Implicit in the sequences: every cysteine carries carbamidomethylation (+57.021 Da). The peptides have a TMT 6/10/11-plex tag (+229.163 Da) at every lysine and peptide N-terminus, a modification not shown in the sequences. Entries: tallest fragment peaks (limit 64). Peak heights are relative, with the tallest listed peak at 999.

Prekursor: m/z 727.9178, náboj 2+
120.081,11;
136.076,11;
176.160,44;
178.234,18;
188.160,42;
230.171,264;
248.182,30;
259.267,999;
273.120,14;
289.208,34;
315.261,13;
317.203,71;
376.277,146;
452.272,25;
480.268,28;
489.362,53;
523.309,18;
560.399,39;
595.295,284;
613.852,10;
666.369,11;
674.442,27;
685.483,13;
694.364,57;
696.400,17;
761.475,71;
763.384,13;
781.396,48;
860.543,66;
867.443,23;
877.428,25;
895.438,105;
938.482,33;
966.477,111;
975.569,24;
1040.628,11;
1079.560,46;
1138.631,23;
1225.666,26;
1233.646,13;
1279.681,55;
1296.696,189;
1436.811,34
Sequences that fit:
1. SYDVSNAIK (prob. 0.99)
Mods: only the fixed ones | Calculated monoisotopic mass: 1453.8182 Da | Error: +1.9 ppm | Explained intensity: 52% | Backbone bonds with an ion: 8 of 8 | Organism: Bacillus subtilis | Precursor neutral mass: 1453.821 Da
Peak assignments: 595.295: b3; 230.171: whole tag; 376.277: y1; 966.477: b7; 895.438: b6; 317.203: b1; 761.475: y5; 860.543: y6; 694.364: b4; 489.362: y2; 781.396: b5; 1079.560: b8; 560.399: y3; 289.208: a1; 938.482: a7; 480.268: b2; 674.442: y4; 877.428: b6-H2O; 452.272: a2; 975.569: y7; 867.443: a6; 1138.631: y8; 273.120: SNA internal; 763.384: b5-H2O; 136.076: Y immonium; 666.369: a4

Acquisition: The biological source of the sample is Bacillus subtilis PY79. The sample: strain: PY79; material: mature spores; extract: high pH reversed-phase peptide fraction; fraction: 4. Protease used: trypsin. Run on Orbitrap Fusion.